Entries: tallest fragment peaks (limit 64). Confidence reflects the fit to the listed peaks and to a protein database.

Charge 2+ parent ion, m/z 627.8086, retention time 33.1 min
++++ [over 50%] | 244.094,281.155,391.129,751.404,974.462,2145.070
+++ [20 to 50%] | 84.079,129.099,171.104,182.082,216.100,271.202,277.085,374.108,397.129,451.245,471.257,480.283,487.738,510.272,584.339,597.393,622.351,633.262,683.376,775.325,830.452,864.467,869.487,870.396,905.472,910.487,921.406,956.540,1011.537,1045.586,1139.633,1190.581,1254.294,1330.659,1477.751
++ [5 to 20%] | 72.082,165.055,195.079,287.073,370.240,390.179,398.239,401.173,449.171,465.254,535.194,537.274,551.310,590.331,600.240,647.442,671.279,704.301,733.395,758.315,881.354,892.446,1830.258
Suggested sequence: NEM(+15.99)IEAAKAVY
Posterior probability: 99%
Could also be: n/a
Modifications: oxidation on M3 | Elemental formula: C54H87N13O19S | Theoretical neutral mass: 1253.5962 Da | Error: +5.1 ppm | Cleavages seen: 8 of 10 | Species: Homo sapiens | Measured neutral mass: 1253.603 Da | Order not fixed by the main ion series: N1-E2, K8-A9
Peak identities: 391.129 b3 | 974.462 b9 | 751.404 y7 | 281.155 y2 | 244.094 b2 | 487.738 b9++ | 182.082 y1 | 216.100 a2 | 480.283 y4 | 775.325 b7 | 1011.537 y9 | 374.108 b3-NH3 | 277.085 internal EM(+15.99) | 864.467 y8 | 633.262 b5 | 622.351 y6 | 72.082 Imm-V | 733.395 y7-H2O | 704.301 b6 | 758.315 b7-NH3 | 551.310 y5 | 537.274 b10++

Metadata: The biological source of the sample is Homo sapiens. No enzymatic digestion preceded the measurement of these peptides. The data come from TripleTOF 5600.